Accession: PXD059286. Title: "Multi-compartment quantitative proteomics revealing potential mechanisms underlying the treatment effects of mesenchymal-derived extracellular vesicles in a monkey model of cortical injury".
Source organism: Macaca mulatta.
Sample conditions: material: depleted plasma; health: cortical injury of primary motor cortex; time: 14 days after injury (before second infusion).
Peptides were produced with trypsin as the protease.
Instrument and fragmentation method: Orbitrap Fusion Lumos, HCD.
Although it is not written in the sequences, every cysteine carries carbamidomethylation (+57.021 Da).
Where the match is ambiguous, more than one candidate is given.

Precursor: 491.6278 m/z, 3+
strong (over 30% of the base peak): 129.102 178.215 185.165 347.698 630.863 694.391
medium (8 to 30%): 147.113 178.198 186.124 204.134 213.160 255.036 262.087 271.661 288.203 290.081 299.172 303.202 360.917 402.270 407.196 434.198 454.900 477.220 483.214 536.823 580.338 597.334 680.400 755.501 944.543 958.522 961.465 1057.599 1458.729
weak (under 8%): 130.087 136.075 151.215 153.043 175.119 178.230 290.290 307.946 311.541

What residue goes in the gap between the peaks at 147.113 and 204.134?
Observed 57.021, residue mass 57.021, matched to glycine (G).

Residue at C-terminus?
Lysine (K).

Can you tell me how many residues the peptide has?
The peptide is 14 residues long.

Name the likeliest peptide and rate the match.
LVTSKGDKELVVGK (very high, 99%)

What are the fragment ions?
129.102 (y1-H2O), 130.087 (y1-NH3), 147.113 (y1), 185.165 (a2), 186.124 (y2-H2O), 204.134 (y2), 213.160 (b2), 303.202 (y3), 402.270 (y4), 536.823 (y10++), 580.338 (y11++), 630.863 (y12++), 680.400 (y13++), 944.543 (y9), 958.522 (b9)

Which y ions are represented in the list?
y1, y2, y3, y4, y9, y10, y11, y12 and y13.

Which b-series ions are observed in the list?
b2 and b9.